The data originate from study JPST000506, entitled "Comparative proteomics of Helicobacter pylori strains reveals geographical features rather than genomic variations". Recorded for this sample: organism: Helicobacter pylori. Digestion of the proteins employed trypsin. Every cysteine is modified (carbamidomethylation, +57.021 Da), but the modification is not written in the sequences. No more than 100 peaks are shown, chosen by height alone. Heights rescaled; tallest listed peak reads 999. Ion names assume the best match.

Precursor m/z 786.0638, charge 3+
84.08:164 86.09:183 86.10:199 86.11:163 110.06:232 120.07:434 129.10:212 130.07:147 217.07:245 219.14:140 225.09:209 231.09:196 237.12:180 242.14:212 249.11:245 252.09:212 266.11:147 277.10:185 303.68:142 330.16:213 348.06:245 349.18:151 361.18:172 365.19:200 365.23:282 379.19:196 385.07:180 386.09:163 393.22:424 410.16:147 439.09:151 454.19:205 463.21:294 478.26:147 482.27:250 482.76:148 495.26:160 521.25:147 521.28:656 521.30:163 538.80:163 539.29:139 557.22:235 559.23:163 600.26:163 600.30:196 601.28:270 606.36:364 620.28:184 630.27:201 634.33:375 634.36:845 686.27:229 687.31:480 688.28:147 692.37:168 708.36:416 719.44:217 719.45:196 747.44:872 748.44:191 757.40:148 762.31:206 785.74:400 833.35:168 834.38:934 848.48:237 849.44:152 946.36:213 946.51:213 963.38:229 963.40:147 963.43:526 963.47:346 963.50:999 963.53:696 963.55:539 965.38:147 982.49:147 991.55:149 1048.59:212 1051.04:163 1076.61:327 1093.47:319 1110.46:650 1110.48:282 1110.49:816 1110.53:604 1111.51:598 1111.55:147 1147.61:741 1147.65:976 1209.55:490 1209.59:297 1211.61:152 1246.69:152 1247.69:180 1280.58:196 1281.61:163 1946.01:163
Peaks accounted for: 86.10 [imm. L/I], 129.10 [a2], 330.16 [internal-ITD], 349.18 [y3], 365.19 [internal-VHQ], 365.23 [b7-H2O^2], 393.22 [b4], 463.21 [y4], 482.27 [b9^2], 521.28 [b5], 538.80 [b10^2], 600.30 [y5], 606.36 [a6], 634.36 [b6], 687.31 [y6], 719.45 [a7], 747.44 [b7], 748.44 [b7+i], 834.38 [y7], 848.48 [b8], 946.36 [y8-NH3], 946.51 [b9-NH3], 963.43 [y8], 963.53 [b9], 982.49 [y17^2], 1048.59 [a10], 1051.04 [y18^2], 1076.61 [b10], 1093.47 [y9-NH3], 1110.49 [y9], 1147.65 [b11], 1209.59 [y10], 1246.69 [b12], 1247.69 [b12+i], 1280.58 [y11], 1946.01 [y17-H2O]
Best candidate: GVVHQLITDLAVFEFSHNAMK, probability 99%
Elemental formula: C107H166N28O30S
Calculated monoisotopic mass: 2355.2045 Da
Bonds covered: 16 of 20
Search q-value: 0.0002
Protein match: Succinyl-CoA:3-ketoacid coenzyme A transferase subunit B (BIZ48_03310, A0A0L0PIJ5)
Location: 162-182
Protein's organism: Helicobacter pylori